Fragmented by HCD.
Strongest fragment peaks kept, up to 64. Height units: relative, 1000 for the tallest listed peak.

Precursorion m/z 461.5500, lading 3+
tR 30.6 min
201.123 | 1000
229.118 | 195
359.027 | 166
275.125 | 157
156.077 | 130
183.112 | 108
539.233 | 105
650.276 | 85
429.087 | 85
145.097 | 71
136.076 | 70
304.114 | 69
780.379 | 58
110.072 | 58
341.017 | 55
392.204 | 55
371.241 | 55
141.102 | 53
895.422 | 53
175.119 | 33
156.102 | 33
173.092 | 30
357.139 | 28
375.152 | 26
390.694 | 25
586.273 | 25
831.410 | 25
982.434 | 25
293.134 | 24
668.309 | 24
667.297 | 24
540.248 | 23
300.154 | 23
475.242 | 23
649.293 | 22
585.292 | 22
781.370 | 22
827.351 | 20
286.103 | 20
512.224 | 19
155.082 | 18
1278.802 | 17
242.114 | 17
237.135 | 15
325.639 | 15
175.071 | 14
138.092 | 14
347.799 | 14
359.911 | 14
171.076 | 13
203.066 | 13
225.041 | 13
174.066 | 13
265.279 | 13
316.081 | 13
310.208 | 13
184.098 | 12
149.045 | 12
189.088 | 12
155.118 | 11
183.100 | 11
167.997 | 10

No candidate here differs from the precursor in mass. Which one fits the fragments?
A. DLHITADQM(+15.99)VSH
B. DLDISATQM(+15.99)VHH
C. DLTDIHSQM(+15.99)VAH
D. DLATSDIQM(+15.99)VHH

Candidate D. Matched fragment ions of the b and y series: 2 for A, 6 for B, 2 for C and 10 for D.

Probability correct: 99%
Peak identities:
201.12	a2
229.12	b2
275.13	y2-H2O
156.08	y1
539.23	y4
650.28	y5-NH3
145.10	internal AT-CO
304.11	internal TSD
780.38	y6
110.07	H immonium
392.20	y3
173.09	internal AT
375.15	internal ATSD
390.69	y6++
831.41	y7-CH4SO
982.43	y8
293.13	y2
667.30	y5
300.15	b3
475.24	y4-CH4SO
286.10	internal TSD-H2O
512.22	internal QM(+15.99)VH
155.08	internal AT-H2O
237.14	internal VH
325.64	y5-NH3++
175.07	internal SD-CO
171.08	internal TS-H2O
203.07	internal SD
189.09	internal TS